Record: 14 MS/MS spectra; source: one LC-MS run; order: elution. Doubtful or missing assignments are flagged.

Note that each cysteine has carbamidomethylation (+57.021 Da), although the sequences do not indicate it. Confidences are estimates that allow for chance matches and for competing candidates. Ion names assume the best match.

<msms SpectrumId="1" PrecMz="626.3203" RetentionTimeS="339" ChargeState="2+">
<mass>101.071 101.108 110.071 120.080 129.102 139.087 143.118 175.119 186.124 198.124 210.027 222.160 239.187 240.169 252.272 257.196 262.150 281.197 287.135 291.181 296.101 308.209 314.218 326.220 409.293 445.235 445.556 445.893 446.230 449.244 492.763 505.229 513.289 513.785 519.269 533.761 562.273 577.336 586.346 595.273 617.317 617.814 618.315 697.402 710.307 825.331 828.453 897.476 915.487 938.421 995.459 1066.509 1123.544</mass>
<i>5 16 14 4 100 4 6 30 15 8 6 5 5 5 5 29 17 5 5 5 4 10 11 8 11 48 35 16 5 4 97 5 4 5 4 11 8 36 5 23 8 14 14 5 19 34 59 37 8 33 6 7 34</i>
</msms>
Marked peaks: y1 = 175.119 | y4 = 595.273 | y5 = 710.307 | y6 = 825.331 | y7 = 938.421 | y8 = 1066.509 | y8^2 = 533.761 | y9 = 1123.544 | y9^2 = 562.273 | b2 = 186.124 | b3 = 314.218 | y2-NH3 = 287.135 | b4-H2O = 409.293 | a1 = 101.108 | p-H2O^2 = 617.317 | p-NH3^2 = 617.814 | Q immonium = 101.071 | p-NH3^2 M+1 = 618.315
Top candidate: KGKLDDYQER (confident)

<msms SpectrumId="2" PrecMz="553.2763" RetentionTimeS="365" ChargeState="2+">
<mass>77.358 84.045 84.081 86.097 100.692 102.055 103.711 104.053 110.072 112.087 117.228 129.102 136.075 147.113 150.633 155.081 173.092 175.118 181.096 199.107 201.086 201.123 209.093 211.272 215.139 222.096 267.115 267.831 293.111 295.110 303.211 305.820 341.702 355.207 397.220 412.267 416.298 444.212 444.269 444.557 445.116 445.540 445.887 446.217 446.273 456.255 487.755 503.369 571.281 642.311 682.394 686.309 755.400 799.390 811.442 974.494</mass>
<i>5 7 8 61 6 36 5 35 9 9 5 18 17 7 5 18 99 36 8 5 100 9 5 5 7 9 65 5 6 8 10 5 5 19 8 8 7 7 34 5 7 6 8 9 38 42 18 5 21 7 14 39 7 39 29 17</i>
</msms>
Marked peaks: y1 = 175.118 | y2 = 303.211 | y3 = 416.298 | y5 = 682.394 | y5^2 = 341.702 | y6 = 811.442 | y7 = 974.494 | y7^2 = 487.755 | b2 = 295.110 | y6-H2O^2 = 397.220 | a2 = 267.115 | E-H2O immonium = 84.045 | K-NH3 immonium = 84.081 | L/I immonium = 86.097 | E immonium = 102.055 | M immonium = 104.053 | H immonium = 110.072 | R-NH3 immonium = 112.087 | Y immonium = 136.075
Top candidate: MYEEHLKR (confident)

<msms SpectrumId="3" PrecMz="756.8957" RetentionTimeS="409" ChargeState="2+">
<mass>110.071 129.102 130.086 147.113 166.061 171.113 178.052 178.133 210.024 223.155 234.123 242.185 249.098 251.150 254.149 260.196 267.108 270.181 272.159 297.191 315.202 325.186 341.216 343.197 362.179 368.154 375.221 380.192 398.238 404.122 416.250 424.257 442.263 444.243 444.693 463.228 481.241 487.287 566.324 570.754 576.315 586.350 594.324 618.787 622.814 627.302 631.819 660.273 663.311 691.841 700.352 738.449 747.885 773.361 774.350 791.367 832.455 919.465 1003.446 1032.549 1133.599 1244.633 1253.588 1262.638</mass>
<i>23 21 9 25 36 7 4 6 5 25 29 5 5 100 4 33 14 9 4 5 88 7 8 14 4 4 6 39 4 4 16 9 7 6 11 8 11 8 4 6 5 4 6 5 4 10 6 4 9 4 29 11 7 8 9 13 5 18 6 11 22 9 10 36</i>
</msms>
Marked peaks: y1 = 147.113 | y2 = 260.196 | y3 = 375.221 | y5 = 663.311 | y6 = 791.367 | y7 = 919.465 | y8 = 1032.549 | y9 = 1133.599 | y10 = 1262.638 | y10^2 = 631.819 | y11^2 = 700.352 | b2 = 251.150 | b3 = 380.192 | b4 = 481.241 | b5 = 594.324 | b10 = 1253.588 | b10^2 = 627.302 | y1-H2O = 129.102 | y1-NH3 = 130.086 | y2-H2O = 242.185 | y6-H2O = 773.361 | y6-NH3 = 774.350 | y10-H2O = 1244.633 | y10-H2O^2 = 622.814 | y11-NH3^2 = 691.841 | b3-H2O = 362.179 | b4-H2O = 463.228 | b5-H2O = 576.315 | b10-NH3^2 = 618.787 | a2 = 223.155 | p-H2O^2 = 747.885 | int(HE-H2O) = 249.098 | int(HE) = 267.108 | int(HET) = 368.154 | int(CQD) = 404.122 | H immonium = 110.071
Top candidate: LHETLKQCQDLK (confident)

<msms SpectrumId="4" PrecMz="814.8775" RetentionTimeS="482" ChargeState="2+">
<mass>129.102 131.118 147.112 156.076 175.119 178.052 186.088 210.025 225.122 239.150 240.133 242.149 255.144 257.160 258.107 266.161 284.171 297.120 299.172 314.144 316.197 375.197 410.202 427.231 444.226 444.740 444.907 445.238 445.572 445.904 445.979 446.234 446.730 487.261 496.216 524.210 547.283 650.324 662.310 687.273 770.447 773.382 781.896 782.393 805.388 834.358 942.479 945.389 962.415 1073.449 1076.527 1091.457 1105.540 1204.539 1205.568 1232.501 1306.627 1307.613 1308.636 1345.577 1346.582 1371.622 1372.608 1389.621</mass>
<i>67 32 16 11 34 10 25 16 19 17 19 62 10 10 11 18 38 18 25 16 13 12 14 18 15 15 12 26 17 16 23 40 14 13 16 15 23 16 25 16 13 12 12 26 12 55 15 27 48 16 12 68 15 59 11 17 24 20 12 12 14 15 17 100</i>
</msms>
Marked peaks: y1 = 147.112 | y2 = 284.171 | y8 = 942.479 | y9 = 1105.540 | b3 = 258.107 | b5 = 524.210 | b6 = 687.273 | b11 = 1232.501 | b12 = 1345.577 | y1-H2O = 129.102 | y2-H2O = 266.161 | a5 = 496.216 | b12 M+1 = 1346.582
Top candidate: AGEEHYNCISALHK (fairly confident)

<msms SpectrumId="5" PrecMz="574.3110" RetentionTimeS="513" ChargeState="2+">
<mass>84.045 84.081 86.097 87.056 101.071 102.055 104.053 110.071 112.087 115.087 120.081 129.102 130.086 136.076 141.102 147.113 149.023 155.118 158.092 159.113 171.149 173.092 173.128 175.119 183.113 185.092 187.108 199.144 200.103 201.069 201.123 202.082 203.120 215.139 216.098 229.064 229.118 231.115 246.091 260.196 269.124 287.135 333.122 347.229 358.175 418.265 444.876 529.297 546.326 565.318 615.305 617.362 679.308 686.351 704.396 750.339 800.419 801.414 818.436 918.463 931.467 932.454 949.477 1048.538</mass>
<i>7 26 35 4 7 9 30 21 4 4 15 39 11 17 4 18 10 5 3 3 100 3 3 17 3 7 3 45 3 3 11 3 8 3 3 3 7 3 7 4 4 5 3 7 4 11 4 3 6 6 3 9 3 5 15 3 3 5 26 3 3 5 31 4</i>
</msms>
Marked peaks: y1 = 147.113 | y2 = 260.196 | y3 = 347.229 | y4 = 418.265 | y5 = 546.326 | y6 = 617.362 | y7 = 704.396 | y8 = 818.436 | y9 = 949.477 | y10 = 1048.538 | b2 = 199.144 | y1-H2O = 129.102 | y1-NH3 = 130.086 | y5-NH3 = 529.297 | y8-H2O = 800.419 | y8-NH3 = 801.414 | y9-H2O = 931.467 | y9-NH3 = 932.454 | a2 = 171.149 | int(SI-CO) = 173.128 | int(SI-H2O) = 183.113 | int(AQ) = 200.103 | int(SI) = 201.123 | int(NS) = 202.082 | int(VM-CO) = 203.120 | int(VM) = 231.115 | int(MN) = 246.091 | int(SAQ-H2O) = 269.124 | int(SAQ) = 287.135 | int(MNS) = 333.122 | int(SAQA) = 358.175 | Q-NH3 immonium = 84.045 | K-NH3 immonium = 84.081 | L/I immonium = 86.097 | N immonium = 87.056 | Q immonium = 101.071 | M immonium = 104.053
Top candidate: VVMNSAQASIK (confident)

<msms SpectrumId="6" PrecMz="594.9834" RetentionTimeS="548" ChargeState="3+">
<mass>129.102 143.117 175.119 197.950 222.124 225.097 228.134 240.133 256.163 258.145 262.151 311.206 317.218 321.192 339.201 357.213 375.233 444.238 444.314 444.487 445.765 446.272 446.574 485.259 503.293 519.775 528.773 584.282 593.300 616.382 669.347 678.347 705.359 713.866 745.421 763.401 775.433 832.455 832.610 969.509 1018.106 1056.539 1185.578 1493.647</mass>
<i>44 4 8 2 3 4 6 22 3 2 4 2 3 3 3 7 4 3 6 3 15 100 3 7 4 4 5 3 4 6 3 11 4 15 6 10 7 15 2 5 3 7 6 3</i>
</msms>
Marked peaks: y1 = 175.119 | y2 = 262.151 | y3 = 375.233 | y4 = 503.293 | y5 = 616.382 | y6 = 745.421 | y7 = 832.455 | y8 = 969.509 | y8^2 = 485.259 | y9 = 1056.539 | y9^2 = 528.773 | y10 = 1185.578 | y10^2 = 593.300 | y12^2 = 678.347 | y13^2 = 713.866 | y14^2 = 763.401 | b2 = 258.145 | b3 = 357.213 | b11^2 = 584.282 | y12-H2O^2 = 669.347 | y13-NH3^2 = 705.359 | b2-H2O = 240.133 | b3-H2O = 339.201 | int(SH) = 225.097 | int(VAG) = 228.134
Top candidate: EKVAGIESHSELQISR (confident)

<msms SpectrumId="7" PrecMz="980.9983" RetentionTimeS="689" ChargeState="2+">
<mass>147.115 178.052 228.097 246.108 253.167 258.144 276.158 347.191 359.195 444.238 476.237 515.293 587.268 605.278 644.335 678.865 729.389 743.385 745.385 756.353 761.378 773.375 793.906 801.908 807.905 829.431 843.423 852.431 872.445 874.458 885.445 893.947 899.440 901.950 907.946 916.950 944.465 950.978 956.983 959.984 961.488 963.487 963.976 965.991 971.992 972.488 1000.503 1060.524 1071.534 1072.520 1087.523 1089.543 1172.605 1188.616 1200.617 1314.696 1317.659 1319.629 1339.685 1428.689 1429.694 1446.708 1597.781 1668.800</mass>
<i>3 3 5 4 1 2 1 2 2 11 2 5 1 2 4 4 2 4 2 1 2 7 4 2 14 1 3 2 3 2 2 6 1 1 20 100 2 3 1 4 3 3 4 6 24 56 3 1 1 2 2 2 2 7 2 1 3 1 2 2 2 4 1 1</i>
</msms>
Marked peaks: y1 = 147.115 | y2 = 276.158 | y3 = 347.191 | y4 = 476.237 | y5 = 605.278 | y6 = 761.378 | y7 = 874.458 | y8 = 961.488 | y9 = 1089.543 | y10 = 1188.616 | y11 = 1317.659 | y12 = 1446.708 | y13^2 = 801.908 | b3 = 246.108 | b4 = 359.195 | b5 = 515.293 | b6 = 644.335 | b7 = 773.375 | b8 = 872.445 | b9 = 1000.503 | b10 = 1087.523 | b11 = 1200.617 | b12^2 = 678.865 | b13^2 = 743.385 | b14^2 = 807.905 | b15^2 = 843.423 | b16^2 = 907.946 | y2-H2O = 258.144 | y5-H2O = 587.268 | y8-NH3 = 944.465 | y9-H2O = 1071.534 | y9-NH3 = 1072.520 | y12-H2O = 1428.689 | y12-NH3 = 1429.694 | y15-NH3^2 = 885.445 | b3-H2O = 228.097 | b7-NH3 = 756.353 | b12-NH3 = 1339.685 | b14-NH3 = 1597.781 | b15-NH3 = 1668.800 | b16-NH3^2 = 899.440 | a7 = 745.385 | p-H2O^2 = 971.992 | p-NH3^2 = 972.488
Top candidate: SSALREEVQSLREEAEK (confident)

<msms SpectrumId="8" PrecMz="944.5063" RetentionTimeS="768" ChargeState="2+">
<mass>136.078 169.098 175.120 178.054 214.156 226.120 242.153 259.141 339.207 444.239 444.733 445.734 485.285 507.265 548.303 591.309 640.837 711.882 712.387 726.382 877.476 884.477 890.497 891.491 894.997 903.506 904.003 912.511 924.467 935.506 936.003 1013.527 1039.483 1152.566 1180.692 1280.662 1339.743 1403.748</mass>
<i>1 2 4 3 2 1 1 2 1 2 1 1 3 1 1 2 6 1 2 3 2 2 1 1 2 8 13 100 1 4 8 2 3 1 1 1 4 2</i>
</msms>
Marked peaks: y1 = 175.120 | y14 = 1403.748 | b2 = 242.153 | b4 = 485.285 | b11^2 = 548.303 | y2-NH3 = 259.141 | y14-CH4SO = 1339.743 | b14-NH3^2 = 726.382 | a2 = 214.156 | p-CH4SO^2 = 912.511 | p-H2O^2 = 935.506 | p-NH3^2 = 936.003
Top candidate: QISRPSAAGINLM[+15.9949]IGSTR (tentative)

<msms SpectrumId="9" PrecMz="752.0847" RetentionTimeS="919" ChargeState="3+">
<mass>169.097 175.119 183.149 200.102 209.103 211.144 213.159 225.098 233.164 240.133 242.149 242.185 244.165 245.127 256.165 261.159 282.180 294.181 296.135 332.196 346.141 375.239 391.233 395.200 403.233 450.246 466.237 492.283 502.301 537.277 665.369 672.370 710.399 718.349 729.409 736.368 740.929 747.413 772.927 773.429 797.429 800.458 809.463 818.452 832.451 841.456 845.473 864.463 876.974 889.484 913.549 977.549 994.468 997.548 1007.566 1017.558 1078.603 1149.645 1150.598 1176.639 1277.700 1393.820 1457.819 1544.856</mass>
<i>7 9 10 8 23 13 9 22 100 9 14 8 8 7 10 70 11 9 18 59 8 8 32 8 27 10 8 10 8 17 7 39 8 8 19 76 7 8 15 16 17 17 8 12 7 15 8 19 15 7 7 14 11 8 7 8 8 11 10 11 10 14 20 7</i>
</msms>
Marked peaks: y2 = 294.181 | y3 = 391.233 | y4 = 492.283 | y6 = 736.368 | y7 = 864.463 | y8 = 977.549 | y10 = 1176.639 | y13 = 1457.819 | y13^2 = 729.409 | y14 = 1544.856 | y14^2 = 772.927 | y15^2 = 841.456 | y16^2 = 876.974 | y19^2 = 997.548 | y19^3 = 665.369 | b2 = 261.159 | b3 = 332.196 | b4 = 403.233 | b5 = 502.301 | b7 = 710.399 | b8 = 797.429 | b10 = 1007.566 | b11 = 1078.603 | b12 = 1149.645 | b13 = 1277.700 | y8-CH4SO = 913.549 | y12-NH3^2 = 672.370 | y13-CH4SO = 1393.820 | y14-CH4SO^2 = 740.929 | y15-CH4SO^2 = 809.463 | y15-H2O^2 = 832.451 | a2 = 233.164 | a4 = 375.239 | int(PL-CO) = 183.149 | int(AQ) = 200.102 | int(AH) = 209.103 | int(PL) = 211.144 | int(HS) = 225.098 | int(QL) = 242.149 | int(LK) = 242.185 | int(PF) = 245.127 | int(LAA) = 256.165 | int(PLA) = 282.180 | int(AHS) = 296.135 | int(PM[+15.9949]T) = 346.141 | int(VAHS) = 395.200 | y14^2 M+1 = 773.429
Top candidate: FLAAVAHSPLAAQLKPM[+15.9949]TPFK (confident)

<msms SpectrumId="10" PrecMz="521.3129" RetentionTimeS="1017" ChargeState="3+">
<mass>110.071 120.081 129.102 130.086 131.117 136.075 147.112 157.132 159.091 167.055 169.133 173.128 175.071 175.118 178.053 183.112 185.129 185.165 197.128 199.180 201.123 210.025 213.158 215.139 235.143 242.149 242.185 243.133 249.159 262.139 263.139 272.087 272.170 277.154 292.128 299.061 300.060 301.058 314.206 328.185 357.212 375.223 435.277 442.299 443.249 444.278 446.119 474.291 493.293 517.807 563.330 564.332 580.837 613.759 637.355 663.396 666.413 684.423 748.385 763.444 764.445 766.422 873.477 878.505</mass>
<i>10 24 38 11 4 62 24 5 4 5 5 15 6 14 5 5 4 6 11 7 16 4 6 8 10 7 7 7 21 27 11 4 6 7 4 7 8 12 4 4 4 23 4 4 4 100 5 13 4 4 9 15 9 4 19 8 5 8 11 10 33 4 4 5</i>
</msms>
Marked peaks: y1 = 147.112 | y2 = 262.139 | y3 = 375.223 | y4 = 474.291 | y5 = 637.355 | b2 = 242.185 | b4 = 442.299 | b6 = 684.423 | y1-H2O = 129.102 | y1-NH3 = 130.086 | y3-H2O = 357.212 | y6-NH3 = 748.385 | b6-H2O = 666.413 | int(TVL) = 314.206 | int(VLD) = 328.185 | int(TVLE) = 443.249 | Y immonium = 136.075
Top candidate: LKTVLELQYVLDK (confident)

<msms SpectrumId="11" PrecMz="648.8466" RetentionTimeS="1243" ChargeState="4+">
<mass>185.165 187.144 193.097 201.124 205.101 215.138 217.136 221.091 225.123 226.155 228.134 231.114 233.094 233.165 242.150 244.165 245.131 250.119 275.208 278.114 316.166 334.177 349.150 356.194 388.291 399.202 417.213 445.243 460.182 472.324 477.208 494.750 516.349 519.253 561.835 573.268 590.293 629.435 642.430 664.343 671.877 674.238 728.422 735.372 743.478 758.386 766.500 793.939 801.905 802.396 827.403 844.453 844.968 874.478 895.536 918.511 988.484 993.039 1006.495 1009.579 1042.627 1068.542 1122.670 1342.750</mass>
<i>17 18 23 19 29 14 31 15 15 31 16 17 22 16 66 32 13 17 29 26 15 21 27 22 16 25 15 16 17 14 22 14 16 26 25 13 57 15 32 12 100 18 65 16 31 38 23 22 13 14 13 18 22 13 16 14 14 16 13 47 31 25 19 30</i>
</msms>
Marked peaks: y2 = 275.208 | y3 = 388.291 | y4 = 516.349 | y5 = 629.435 | y6 = 766.500 | y7 = 895.536 | y8 = 1009.579 | y9 = 1122.670 | y9^2 = 561.835 | y11 = 1342.750 | y11^2 = 671.877 | y12^2 = 728.422 | y13^2 = 793.939 | y14^2 = 844.453 | b2 = 242.150 | b3 = 356.194 | b4 = 519.253 | b5 = 590.293 | b7 = 758.386 | b9 = 1006.495 | y17-H2O^2 = 993.039 | b2-NH3 = 225.123 | b5-NH3 = 573.268 | b9-H2O = 988.484 | int(GY-CO) = 193.097 | int(TM-CO) = 205.101 | int(ML-CO) = 217.136 | int(GY) = 221.091 | int(LN) = 228.134 | int(TM) = 233.094 | int(ML) = 245.131 | int(NY-CO) = 250.119 | int(NY) = 278.114 | int(PAF) = 316.166 | int(LGY) = 334.177 | int(NYA) = 349.150 | int(PAFT) = 417.213 | int(QNYA) = 477.208
Top candidate: IQNYAPAFTMLGYLNEHLQLKK (confident)

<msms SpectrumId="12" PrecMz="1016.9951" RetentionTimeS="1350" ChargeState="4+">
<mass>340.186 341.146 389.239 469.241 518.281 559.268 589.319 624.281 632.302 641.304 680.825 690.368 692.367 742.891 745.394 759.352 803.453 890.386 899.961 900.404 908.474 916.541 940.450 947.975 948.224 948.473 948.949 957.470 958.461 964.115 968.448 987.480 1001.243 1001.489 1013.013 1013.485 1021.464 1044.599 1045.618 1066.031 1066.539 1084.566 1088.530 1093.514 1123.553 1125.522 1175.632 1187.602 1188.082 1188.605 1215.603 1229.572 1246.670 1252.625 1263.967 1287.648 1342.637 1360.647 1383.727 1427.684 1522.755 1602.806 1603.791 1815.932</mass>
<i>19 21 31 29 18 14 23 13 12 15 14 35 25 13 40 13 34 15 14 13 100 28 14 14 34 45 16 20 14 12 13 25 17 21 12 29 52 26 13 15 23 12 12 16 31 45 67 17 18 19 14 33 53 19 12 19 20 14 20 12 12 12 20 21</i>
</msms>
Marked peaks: y3 = 389.239 | y4 = 518.281 | y5 = 589.319 | y6 = 690.368 | y7 = 803.453 | y8 = 916.541 | y9 = 1044.599 | y10 = 1175.632 | y11 = 1246.670 | y12 = 1383.727 | y12^2 = 692.367 | y13^2 = 742.891 | y16 = 1815.932 | y16^2 = 908.474 | y19^2 = 1066.031 | y20^2 = 1123.553 | y21^2 = 1187.602 | y23^2 = 1287.648 | y27^2 = 1522.755 | y33^4 = 947.975 | b8 = 1021.464 | b10^2 = 624.281 | b11 = 1360.647 | b11^2 = 680.825 | b19^2 = 1125.522 | b25^3 = 964.115 | y16-NH3^2 = 899.961 | y17-NH3^2 = 957.470 | b11-H2O = 1342.637 | b12-CH4SO = 1427.684 | int(LPE) = 340.186 | int(PEN) = 341.146 | int(PENK) = 469.241 | int(PENKY) = 632.302 | int(PSFTHA) = 641.304 | y33^4 M+1 = 948.224 | y33^4 M+2 = 948.473 | y19^2 M+1 = 1066.539
Top candidate: M[+15.9949]EPENKYLPELMAEKDSLDPSFTHAMQLLTAEIEK (confident)

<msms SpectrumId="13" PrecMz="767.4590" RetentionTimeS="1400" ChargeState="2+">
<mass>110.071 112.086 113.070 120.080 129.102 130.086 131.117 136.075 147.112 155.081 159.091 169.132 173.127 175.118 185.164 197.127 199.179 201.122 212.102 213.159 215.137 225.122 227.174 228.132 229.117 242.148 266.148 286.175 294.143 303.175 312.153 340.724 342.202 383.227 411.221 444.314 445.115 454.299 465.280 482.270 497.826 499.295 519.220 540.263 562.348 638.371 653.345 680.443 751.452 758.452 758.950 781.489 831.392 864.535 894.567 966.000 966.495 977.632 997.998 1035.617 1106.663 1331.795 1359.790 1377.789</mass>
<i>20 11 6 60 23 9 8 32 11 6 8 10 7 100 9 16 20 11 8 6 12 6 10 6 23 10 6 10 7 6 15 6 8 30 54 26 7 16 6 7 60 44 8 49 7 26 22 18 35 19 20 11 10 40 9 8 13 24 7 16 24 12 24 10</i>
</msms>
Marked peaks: y1 = 175.118 | y2 = 303.175 | y4 = 499.295 | y8^2 = 497.826 | y9^2 = 562.348 | b3 = 312.153 | b4 = 411.221 | b5 = 540.263 | b6 = 653.345 | b9 = 1035.617 | b12 = 1359.790 | y4-NH3 = 482.270 | y5-NH3 = 638.371 | y6-NH3 = 751.452 | y7-NH3 = 864.535 | y9-NH3 = 1106.663 | b3-H2O = 294.143 | a4 = 383.227 | a12 = 1331.795 | p-H2O^2 = 758.452 | int(PV-CO) = 169.132 | int(SL-CO) = 173.127 | int(LV-CO) = 185.164 | int(PV) = 197.127 | int(LL-CO) = 199.179 | int(SL) = 201.122 | int(LV) = 213.159 | int(LL) = 227.174 | int(VQ) = 228.132 | int(VE) = 229.117 | int(LVE) = 342.202 | R-NH3 immonium = 112.086 | p-H2O^2 M+1 = 758.950
Top candidate: [-17.0265]-QSLVELLIRPVQR (confident)

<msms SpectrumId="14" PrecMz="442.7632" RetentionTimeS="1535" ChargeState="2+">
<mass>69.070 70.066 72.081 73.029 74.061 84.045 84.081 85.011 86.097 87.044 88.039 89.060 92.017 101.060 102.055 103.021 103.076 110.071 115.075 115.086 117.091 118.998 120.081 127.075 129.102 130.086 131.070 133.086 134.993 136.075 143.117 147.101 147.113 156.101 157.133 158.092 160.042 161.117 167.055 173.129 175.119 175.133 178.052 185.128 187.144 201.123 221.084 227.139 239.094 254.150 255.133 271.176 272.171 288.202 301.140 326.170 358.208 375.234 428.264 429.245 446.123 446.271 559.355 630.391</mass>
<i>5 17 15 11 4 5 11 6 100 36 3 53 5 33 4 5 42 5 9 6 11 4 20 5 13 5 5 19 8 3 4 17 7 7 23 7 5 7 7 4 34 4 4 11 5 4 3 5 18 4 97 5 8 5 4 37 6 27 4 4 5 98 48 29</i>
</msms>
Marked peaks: y1 = 175.119 | y4 = 446.271 | y5 = 559.355 | b3 = 326.170 | y1-NH3 = 158.092 | y4-H2O = 428.264 | y4-NH3 = 429.245 | y5-H2O^2 = 271.176 | a1 = 84.045 | T immonium = 74.061 | L/I immonium = 86.097
Top candidate: [-17.0265]-QTLLLASR (leaning); [-17.0265]-QTLLALSR (doubtful)
The order of two neighbouring residues is in doubt.

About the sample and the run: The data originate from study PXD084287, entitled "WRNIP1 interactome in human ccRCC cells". Organism(s): Homo sapiens. MG132-treated (6 h) 786-O cells lysed in NETN buffer; anti-WRNIP1 immunoprecipitation with protein A/G beads; SDS-PAGE, in-gel trypsin digestion; nanoLC (EASY-nLC 1000) on Q Exactive. Sample conditions: strain: 786-O; material: cell lysate immunoprecipitate; health: clear cell renal cell carcinoma; treatment: MG132; time: 6 h; extract: anti-WRNIP1 immunoprecipitation. The enzyme used for digestion was trypsin. Acquired on Q Exactive HF with HCD.